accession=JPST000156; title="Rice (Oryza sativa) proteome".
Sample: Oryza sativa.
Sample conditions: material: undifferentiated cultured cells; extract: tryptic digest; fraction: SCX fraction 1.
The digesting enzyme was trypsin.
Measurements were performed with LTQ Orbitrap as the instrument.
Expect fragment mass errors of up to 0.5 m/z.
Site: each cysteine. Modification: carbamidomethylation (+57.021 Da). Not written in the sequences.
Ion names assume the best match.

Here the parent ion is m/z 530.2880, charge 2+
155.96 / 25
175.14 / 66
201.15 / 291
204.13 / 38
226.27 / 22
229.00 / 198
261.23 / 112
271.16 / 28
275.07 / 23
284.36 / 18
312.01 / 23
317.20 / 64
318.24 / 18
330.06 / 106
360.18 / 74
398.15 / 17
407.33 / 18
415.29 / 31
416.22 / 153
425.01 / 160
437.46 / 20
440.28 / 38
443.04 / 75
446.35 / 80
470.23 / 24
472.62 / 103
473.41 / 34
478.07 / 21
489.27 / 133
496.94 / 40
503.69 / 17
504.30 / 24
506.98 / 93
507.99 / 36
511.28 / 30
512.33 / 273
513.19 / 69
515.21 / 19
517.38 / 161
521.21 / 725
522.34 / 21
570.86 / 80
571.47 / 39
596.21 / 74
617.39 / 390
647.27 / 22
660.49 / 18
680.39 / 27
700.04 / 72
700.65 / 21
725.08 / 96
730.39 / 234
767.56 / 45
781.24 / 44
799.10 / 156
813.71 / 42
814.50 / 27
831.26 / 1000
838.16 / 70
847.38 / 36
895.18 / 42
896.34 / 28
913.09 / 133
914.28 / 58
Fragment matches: a2 = 201.15, b2 = 229.00, y2 = 261.23, b3-H2O = 312.01, b3 = 330.06, y3 = 360.18, y7 2+ = 416.22, b4-H2O = 425.01, b4 = 443.04, y8 2+ = 472.62, y4 = 489.27, precursor-H2O 2+ = 521.21, y5 = 617.39, y6 = 730.39, b7-H2O = 781.24, b7 = 799.10, y7 = 831.26
First choice: DITLQEVNK
Estimated probability: 99%
Modifications: none; Precursor error: +0.6 ppm; Bond coverage: 7 of 8; Observed mass: 1058.561 Da; Residues whose order the peaks leave open: N8-K9